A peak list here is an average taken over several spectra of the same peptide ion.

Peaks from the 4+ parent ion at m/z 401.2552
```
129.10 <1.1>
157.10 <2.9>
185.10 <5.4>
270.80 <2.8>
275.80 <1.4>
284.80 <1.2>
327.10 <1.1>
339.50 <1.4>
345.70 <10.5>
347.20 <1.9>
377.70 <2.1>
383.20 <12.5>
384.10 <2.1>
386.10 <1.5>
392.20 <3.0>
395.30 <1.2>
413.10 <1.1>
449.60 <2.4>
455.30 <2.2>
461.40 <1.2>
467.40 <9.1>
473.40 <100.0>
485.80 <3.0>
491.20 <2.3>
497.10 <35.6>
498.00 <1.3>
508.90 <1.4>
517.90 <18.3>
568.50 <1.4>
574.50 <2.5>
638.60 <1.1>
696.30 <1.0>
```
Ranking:
1. LAAAKLPIKTTFVTK [0.99]
Modifications: none
Calculated mass: 1600.9916 Da
Explained intensity: 84%
Cleavages seen: 4 of 14
From protein: Large ribosomal subunit protein uL16 (rplP, P0ADY7)
Location: 119-133
Ion assignments: 157.10 a2+ | 185.10 b2+ | 345.70 y9+++ | 383.20 y10+++ | 455.30 b5+ | 467.40 y13-H2O+++ | 473.40 y13+++ | 497.10 y14+++ | 517.90 y9++ | 574.50 y10++

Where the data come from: The sample material stems from Escherichia coli. The data were collected using CID fragmentation. MS2 resolution: low (0.5 m/z tolerance).